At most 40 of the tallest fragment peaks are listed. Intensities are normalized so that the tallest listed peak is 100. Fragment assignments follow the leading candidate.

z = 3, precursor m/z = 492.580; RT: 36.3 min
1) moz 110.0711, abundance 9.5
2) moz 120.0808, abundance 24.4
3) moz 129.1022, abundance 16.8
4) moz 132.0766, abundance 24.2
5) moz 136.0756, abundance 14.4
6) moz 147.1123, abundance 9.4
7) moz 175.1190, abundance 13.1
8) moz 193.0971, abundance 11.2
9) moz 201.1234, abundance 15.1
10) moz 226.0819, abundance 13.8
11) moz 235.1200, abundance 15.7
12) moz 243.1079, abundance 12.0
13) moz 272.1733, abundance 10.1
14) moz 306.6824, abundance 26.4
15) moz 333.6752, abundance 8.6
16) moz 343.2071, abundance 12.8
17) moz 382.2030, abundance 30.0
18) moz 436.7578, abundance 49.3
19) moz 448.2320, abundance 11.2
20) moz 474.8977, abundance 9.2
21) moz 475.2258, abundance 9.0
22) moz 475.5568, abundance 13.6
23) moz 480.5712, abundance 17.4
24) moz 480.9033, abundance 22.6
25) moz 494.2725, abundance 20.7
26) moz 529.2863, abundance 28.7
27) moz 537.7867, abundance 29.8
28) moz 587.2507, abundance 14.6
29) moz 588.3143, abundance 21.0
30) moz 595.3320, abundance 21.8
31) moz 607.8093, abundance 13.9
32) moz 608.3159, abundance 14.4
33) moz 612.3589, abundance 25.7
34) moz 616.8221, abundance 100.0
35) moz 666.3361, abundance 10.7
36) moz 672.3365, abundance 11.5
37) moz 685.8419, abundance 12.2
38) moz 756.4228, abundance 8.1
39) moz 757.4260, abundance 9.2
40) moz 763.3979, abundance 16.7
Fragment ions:
y(1) +R	175.1190
y(2) +P	272.1733
y(5) +PSR	612.3589
y(5)²⁺	306.6824
y(7)²⁺ +FL	436.7578
y(8)²⁺ +D	494.2725
y(9)²⁺ +S	537.7867
y(10)²⁺ +T	588.3143
y(11)²⁺ +G	616.8221
b(2) +NQ	243.1079
y(5)-NH3	595.3320
y(11)-H2O²⁺	607.8093
y(11)-NH3²⁺	608.3159
y(12)-NH3²⁺	672.3365
b(2)-NH3	226.0819
imm(F)	120.0808
Interpretation: NQGTSDFLPSRPR at M+1
Match confidence: 80%
Not ruled out: N(+0.98)QGTSDFLPSRPR (10%); none of these (10%)
Species: Homo sapiens | Observed mass: 1474.718 Da (M+1 peak)

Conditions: This one is from Homo sapiens. Cleavage enzyme: trypsin. Fragmentation = HCD.